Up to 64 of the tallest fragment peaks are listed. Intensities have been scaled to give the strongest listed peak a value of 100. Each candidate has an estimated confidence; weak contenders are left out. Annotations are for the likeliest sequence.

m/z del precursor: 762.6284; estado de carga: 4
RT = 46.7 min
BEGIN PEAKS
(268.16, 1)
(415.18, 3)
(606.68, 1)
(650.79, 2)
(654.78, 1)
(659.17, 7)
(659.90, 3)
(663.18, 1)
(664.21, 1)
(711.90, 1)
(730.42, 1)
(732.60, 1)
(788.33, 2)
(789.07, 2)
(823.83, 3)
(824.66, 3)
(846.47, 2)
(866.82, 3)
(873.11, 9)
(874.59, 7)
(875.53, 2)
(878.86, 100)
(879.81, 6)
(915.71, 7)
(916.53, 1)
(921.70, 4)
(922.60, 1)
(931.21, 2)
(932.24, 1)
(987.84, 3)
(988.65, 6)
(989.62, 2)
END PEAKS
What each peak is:
- y15^2, 823.83
- y16^2, 874.59
- y17^2, 931.21
- y18^3, 659.17
- y24^3, 878.86
- b4, 415.18
Assignment: ATLEPSTC[+57.0215]NVNLTASYLC[+57.0215]QGHKVEAVGK
Assignment confidence: 0.90
Monoisotopic mass: 3046.4852 Da; Share of listed intensity explained: 65%; Cleavages seen: 5 of 27; From protein: Uncharacterized protein (TCDM_06028, V5BCY2); Protein positions: 24-51

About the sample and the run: Sample from Trypanosoma cruzi Dm28c. The sample: strain: Dm28c; genotype: wild type. Proteolysis was carried out with trypsin. Note that the instrument was LTQ Orbitrap XL ETD. Fragment masses are of low resolution, good to about 0.5 m/z.